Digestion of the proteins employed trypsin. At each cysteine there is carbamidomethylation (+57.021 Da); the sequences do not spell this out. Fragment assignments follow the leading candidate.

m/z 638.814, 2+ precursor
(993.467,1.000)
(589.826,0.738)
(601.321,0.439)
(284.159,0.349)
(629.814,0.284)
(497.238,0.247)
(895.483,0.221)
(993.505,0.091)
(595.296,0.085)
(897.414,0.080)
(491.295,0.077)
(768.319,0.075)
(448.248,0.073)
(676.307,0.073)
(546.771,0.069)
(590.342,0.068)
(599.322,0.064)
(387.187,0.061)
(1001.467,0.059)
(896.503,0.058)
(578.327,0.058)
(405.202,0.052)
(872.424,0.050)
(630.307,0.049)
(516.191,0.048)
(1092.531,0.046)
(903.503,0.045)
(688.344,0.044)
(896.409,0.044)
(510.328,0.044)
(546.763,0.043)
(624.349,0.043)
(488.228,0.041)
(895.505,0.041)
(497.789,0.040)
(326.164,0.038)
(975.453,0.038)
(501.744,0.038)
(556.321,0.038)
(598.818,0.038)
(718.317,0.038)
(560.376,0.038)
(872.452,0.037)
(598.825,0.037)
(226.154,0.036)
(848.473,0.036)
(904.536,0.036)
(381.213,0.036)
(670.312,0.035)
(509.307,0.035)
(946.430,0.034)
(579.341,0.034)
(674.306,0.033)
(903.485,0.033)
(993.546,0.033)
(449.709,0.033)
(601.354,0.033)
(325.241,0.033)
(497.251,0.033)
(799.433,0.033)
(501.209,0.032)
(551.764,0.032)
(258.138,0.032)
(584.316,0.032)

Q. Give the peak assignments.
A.
- 226.154: int(PK)
- 284.159: b_3+
- 381.213: b_4+
- 387.187: b_7++
- 405.202: y_3+
- 448.248: y_8-H3PO4++
- 488.228: y_8-H2O++
- 491.295: b_5-H2O+
- 497.238: y_8++
- 497.789: y_9-H3PO4++
- 509.307: b_5+
- 546.771: y_9++
- 578.327: b_6-H3PO4+
- 589.826: parent-H3PO4++
- 595.296: y_10++
- 601.321: y_5+
- 629.814: parent-H2O++
- 630.307: parent-NH3++
- 676.307: b_6+
- 718.317: int(PKS[Phospho]PVE)
- 768.319: y_6+
- 872.424: b_8+
- 895.483: y_8-H3PO4+
- 896.409: y_7+
- 903.485: b_9-H3PO4+
- 975.453: y_8-H2O+
- 993.467: y_8+
- 1001.467: b_9+
- 1092.531: y_9+

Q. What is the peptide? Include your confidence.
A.
1. SPVPKS[Phospho]PVEEK (prob. 99%)

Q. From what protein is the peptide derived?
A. Neurofilament medium polypeptide (NEFM, P07197), residues 615 to 625.

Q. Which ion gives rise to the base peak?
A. Ion: y_8+. m/z: 993.467. Corresponds to the last 8 residues (PKSPVEEK), charge 1+.